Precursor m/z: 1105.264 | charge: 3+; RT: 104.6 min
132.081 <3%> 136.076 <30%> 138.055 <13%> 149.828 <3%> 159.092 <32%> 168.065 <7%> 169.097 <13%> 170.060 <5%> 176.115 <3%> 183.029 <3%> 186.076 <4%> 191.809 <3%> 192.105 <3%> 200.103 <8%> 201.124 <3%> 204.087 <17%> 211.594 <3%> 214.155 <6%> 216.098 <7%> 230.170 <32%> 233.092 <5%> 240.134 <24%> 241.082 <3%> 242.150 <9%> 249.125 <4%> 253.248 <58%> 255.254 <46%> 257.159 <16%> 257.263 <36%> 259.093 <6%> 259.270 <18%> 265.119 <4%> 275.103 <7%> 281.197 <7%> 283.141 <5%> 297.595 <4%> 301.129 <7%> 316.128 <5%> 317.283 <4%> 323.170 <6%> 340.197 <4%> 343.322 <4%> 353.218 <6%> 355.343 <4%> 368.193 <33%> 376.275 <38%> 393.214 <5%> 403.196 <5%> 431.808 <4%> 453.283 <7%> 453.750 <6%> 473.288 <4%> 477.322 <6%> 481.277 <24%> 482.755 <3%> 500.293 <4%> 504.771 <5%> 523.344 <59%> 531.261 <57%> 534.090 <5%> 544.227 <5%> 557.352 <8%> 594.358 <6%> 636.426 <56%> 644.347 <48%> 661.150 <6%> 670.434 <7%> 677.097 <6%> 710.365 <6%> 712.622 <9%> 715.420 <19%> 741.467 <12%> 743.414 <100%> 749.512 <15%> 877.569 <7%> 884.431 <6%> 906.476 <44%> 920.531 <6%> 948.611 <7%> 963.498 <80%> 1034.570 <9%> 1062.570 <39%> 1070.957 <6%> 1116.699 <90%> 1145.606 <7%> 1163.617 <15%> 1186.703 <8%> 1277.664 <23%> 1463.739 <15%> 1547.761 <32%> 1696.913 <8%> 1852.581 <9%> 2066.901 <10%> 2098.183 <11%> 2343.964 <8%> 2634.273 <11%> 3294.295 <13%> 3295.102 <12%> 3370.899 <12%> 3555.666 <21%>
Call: [+229.1629]-EGDLVYGVTNWEEYSLIPAAQIIFK[+229.1629]
Probability: 0.99
Mods: a TMT 6/10/11-plex tag on the N-terminus and a TMT 6/10/11-plex tag on K25
Cleavages seen: 16 of 24
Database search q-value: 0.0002
Species: Pisum sativum
Peak assignments: b5 = 743.414 | y8 = 1116.699 | b7 = 963.498 | y2 = 523.344 | b3 = 531.261 | y3 = 636.426 | b4 = 644.347 | b6 = 906.476 | b8 = 1062.570 | y1 = 376.275 | int. PAAQ = 368.193 | immonium W = 159.092 | intact tag = 230.170 | immonium Y = 136.076 | int. PAAQI = 481.277 | int. PAA = 240.134 | b10 = 1277.664 | a5 = 715.420 | y4 = 749.512 | b11 = 1463.739 | b9 = 1163.617 | int. PA = 169.097 | int. QI = 242.150 | a8 = 1034.570 | int. AQ = 200.103 | int. NW = 301.129 | b9-H2O = 1145.606 | int. TN = 216.098 | y5 = 877.569 | y6 = 948.611 | int. EE = 259.093 | int. IPAA = 353.218 | int. PAAQII = 594.358 | int. QI-CO = 214.155 | int. WE = 316.128 | int. VT = 201.124 | int. EE-H2O = 241.082

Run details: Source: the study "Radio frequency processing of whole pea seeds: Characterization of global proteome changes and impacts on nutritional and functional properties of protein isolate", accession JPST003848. The specimen is from Lathyrus oleraceus subsp. oleraceus. The proteins had been digested by trypsin. Mass spectrometer used: Q Exactive.